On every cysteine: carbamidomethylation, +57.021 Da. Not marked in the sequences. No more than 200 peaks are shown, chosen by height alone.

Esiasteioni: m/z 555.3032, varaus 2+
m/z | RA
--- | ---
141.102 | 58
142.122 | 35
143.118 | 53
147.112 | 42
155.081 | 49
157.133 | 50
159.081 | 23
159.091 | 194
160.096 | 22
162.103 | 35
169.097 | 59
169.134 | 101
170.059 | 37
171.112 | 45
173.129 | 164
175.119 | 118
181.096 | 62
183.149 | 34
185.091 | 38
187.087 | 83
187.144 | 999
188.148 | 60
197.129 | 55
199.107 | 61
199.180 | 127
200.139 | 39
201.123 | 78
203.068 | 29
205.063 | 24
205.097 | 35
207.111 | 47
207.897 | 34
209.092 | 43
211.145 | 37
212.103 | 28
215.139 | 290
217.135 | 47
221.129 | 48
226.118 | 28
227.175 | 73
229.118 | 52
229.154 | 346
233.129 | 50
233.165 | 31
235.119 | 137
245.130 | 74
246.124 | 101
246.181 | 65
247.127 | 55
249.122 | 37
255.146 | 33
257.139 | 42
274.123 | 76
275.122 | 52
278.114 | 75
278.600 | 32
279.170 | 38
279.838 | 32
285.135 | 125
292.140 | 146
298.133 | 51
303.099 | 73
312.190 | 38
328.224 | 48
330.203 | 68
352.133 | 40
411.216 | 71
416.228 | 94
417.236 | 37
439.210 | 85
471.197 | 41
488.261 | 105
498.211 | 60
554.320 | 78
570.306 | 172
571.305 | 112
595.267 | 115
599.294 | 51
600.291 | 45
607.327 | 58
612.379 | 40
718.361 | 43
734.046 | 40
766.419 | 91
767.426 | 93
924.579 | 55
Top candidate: TLEPVGPHFL
Posterior probability: 0.65
Could also be: none
Fragment annotation:
187.144: a2
215.139: b2
570.306: y5
292.140: internal-GPH
571.305: y5 M+1
488.261: internal-PVGPH
416.228: y3
766.419: y7
439.210: internal-GPHF
188.148: a2 M+1
197.129: b2-H2O
279.170: y2

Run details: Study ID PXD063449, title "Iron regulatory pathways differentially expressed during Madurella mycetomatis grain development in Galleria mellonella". This sample is of Madurella mycetomatis origin. Conditions of this sample: strain: MM55; material: mycelia; treatment: iron limitation; time: 7 days; medium: iron-deplete yeast nitrogen base with glucose and glutamine, pH 6.5; extract: SDS lysate, FASP tryptic digest. The proteins underwent trypsin digestion. Run on Q Exactive, fragmented with HCD.